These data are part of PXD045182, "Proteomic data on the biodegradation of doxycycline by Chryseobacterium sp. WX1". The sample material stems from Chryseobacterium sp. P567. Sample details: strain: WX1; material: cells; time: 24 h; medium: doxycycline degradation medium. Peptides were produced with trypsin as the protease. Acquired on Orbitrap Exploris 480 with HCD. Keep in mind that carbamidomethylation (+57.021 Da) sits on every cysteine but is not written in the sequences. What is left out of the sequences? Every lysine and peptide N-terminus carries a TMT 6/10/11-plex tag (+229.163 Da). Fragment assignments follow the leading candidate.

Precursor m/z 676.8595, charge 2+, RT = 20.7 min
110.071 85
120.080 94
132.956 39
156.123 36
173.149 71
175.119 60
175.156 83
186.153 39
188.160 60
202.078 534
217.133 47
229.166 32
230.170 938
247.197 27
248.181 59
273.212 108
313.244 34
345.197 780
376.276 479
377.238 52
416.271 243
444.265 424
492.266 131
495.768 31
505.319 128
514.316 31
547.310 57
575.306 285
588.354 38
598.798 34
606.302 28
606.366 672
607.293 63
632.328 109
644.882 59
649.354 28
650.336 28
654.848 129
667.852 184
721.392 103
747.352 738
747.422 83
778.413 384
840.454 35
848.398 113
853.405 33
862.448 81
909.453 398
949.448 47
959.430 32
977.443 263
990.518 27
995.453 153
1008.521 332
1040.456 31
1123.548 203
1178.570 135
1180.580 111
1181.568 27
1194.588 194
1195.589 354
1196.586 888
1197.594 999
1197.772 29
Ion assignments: 230.170 [intact tag], 345.197 [b1], 747.352 [b5], 606.366 [y3], 376.276 [y1], 444.265 [b2], 909.453 [y6], 778.413 [y5], 1008.521 [y7], 575.306 [b3], 977.443 [b7], 416.271 [a2], 667.852 [parent-18^2], 505.319 [y2], 848.398 [b6], 632.328 [b4], 721.392 [y4], 547.310 [a3], 949.448 [a7], 588.354 [y3-18], 959.430 [b7-18], 990.518 [y7-18]
ID: DVMGDTEK
Posterior probability: 99%
Modified residues: only the fixed ones; Formula: C51[13C]8H99N11[15N]2O20S; Calculated mass: 1351.7059 Da; Explained intensity: 56%; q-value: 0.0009; Termini: one end was not made by the enzyme